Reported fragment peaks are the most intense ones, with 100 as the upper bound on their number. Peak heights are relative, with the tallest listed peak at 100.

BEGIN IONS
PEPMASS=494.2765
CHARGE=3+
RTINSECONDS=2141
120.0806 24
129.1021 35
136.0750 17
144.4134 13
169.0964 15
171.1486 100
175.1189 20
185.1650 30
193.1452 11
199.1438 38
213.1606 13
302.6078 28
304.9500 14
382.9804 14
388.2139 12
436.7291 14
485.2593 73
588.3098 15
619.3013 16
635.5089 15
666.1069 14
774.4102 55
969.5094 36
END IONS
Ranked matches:
#1 VVVVDPPKEWQGK, probability 90%
Mods: none
Formula: C69H109N17O19
Error: -0.6 ppm
Bond coverage: 4 of 12
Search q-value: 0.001
From protein: alpha-glucosidase (ASPBRDRAFT_130580, A0A1L9UCF5)
Species: Aspergillus brasiliensis
Observed mass: 1479.808 Da
Residues whose order the peaks leave open: V3-D5, K8-K13
Interpreted peaks: [(388.21, "y6²⁺"), (436.73, "y7²⁺ +P"), (969.51, "y8 +P"), (485.26, "y8²⁺"), (199.14, "b2 +VV"), (129.10, "y1-H2O"), (171.15, "a2")]

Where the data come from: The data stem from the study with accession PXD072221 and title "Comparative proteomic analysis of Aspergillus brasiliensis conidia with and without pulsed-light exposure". Sample: Aspergillus brasiliensis CBS 101740. The sample: strain: CBS 101740; material: conidia; treatment: untreated control; dose: 0 J/cm2. Digestion protease: trypsin. The measurements were made on Q Exactive HF.